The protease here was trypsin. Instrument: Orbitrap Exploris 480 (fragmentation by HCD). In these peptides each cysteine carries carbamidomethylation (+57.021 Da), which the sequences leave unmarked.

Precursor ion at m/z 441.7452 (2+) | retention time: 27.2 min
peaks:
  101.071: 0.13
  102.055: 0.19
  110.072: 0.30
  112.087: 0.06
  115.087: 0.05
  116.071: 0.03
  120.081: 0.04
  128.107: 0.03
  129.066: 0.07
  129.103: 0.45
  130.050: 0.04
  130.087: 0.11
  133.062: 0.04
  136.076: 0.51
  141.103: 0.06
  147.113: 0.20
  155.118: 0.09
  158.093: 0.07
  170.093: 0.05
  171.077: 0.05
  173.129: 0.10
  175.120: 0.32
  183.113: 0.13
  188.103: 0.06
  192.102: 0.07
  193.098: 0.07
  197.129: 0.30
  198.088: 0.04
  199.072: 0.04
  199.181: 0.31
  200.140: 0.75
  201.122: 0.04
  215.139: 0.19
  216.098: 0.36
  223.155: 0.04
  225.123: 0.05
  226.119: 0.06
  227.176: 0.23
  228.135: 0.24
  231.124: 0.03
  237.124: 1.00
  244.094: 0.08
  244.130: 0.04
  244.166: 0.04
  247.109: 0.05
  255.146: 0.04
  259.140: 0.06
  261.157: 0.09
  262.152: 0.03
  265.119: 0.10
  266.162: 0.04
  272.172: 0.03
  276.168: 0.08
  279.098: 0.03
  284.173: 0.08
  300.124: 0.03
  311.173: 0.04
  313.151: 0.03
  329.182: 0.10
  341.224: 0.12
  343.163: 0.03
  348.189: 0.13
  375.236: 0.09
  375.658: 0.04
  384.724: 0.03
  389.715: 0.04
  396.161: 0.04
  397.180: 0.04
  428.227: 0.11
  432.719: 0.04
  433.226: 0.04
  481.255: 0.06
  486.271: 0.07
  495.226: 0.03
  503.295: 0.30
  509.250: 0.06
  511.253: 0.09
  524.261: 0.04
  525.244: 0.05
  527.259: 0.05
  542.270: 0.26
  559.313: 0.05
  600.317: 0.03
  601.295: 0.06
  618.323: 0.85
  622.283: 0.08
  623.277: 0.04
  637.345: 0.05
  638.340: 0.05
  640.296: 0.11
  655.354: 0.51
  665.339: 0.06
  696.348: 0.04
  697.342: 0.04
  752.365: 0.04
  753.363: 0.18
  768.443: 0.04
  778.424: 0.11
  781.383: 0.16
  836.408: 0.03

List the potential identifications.
NLLNSGHK - 0.99

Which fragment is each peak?
a2+ at 200.140, y6+ at 655.354, y1-H2O+ at 129.103, imm H at 110.072, y5+ at 542.270, b2+ at 228.135, y1+ at 147.113, b3+ at 341.224, y1-NH3+ at 130.087, y4+ at 428.227, y2+ at 284.173, y6-H2O+ at 637.345, y5-NH3+ at 525.244, y2-H2O+ at 266.162, int. NSGH at 396.161, y5-H2O+ at 524.261, y7+ at 768.443, y7++ at 384.724
Probable co-eluting peptide: TYDQVTR/2 at m/z 441.72, with y1+ at 175.120, b2+ at 265.119, y2+ at 276.168, y3+ at 375.236, y4+ at 503.295, y5+ at 618.323, y6+ at 781.383